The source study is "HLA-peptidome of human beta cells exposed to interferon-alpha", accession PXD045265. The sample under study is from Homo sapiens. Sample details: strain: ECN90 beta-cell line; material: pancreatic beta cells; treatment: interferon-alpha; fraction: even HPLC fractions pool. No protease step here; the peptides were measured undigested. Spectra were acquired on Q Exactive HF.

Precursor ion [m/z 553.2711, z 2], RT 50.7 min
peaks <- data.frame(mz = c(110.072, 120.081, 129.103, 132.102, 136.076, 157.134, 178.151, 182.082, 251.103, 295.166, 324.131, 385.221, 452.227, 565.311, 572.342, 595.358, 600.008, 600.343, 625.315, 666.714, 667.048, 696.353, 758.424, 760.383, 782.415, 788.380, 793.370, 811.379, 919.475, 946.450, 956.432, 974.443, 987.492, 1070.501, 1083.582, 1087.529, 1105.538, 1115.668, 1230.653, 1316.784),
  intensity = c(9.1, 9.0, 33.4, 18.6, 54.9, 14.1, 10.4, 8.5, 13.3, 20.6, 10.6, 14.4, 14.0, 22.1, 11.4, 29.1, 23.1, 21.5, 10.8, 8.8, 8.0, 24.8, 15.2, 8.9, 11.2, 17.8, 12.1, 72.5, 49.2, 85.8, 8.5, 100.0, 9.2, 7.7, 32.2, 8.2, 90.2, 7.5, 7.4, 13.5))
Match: GEHKIMDYI
Certainty: 99%
Modified residues: none
Formula: C49H76N12O15S
Monoisotopic mass: 1104.5274 Da
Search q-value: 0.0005
Source protein: 5'-3' exoribonuclease 2 (XRN2, Q9H0D6)
Location: 204-212
Residues the ladder does not order: G1-E2
Peak identities: immonium H (110.072); y(1) (132.102); immonium Y (136.076); y(2) (295.166); b(3) (324.131); b(4) (452.227); b(5) (565.311); b(6) (696.353); y(6) (782.415); b(7)-H2O (793.370); b(7) (811.379); y(7) (919.475); a(8) (946.450); b(8)-H2O (956.432); b(8) (974.443); precursor (1105.538)